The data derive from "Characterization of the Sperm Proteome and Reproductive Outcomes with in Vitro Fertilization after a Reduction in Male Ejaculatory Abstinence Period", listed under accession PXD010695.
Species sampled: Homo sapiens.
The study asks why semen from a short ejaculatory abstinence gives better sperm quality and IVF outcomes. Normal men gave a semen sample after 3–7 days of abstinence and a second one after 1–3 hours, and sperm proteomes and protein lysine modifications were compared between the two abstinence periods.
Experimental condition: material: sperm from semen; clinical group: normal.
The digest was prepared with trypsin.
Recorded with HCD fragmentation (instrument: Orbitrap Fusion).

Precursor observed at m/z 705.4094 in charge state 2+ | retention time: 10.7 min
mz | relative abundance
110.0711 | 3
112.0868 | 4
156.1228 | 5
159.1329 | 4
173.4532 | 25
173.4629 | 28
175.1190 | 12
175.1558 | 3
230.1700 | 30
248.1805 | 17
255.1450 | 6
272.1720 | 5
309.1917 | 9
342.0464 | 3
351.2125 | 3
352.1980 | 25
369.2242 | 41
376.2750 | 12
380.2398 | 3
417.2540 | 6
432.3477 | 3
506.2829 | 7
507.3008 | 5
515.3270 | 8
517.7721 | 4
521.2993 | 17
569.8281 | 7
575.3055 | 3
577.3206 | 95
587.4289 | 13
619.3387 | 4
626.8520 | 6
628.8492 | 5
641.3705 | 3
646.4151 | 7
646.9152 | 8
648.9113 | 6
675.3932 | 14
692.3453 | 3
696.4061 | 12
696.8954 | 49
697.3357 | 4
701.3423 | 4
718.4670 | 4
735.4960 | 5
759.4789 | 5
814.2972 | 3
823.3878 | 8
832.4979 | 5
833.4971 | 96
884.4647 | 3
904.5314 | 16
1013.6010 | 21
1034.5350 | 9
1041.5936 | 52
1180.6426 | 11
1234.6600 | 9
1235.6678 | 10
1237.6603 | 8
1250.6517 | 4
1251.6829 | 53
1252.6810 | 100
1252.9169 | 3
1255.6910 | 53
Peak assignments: 175.1190 (y1), 272.1720 (y2), 369.2242 (y3), 506.2829 (y4), 577.3206 (y5), 692.3453 (y6), 823.3878 (y7), 587.4289 (b1), 718.4670 (b2), 833.4971 (b3), 904.5314 (b4), 1041.5936 (b5), 521.2993 (b5^2), 569.8281 (b6^2), 255.1450 (y2-17), 351.2125 (y3-18), 352.1980 (y3-17), 1013.6010 (a5), 696.4061 (precursor-18^2), 696.8954 (precursor-17^2), 110.0711 (Imm-H), 112.0868 (Imm-R-17), 230.1700 (whole tag)
Best hit: (tmt)-K(tmt)MDAHPPR (99%)
Molecular formula: C56[13C]8H106N16[15N]2O15S
Monoisotopic mass: 1408.8015 Da
Mass error: +2.0 ppm
Share of listed intensity explained: 53%
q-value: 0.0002
Residues whose order the peaks leave open: none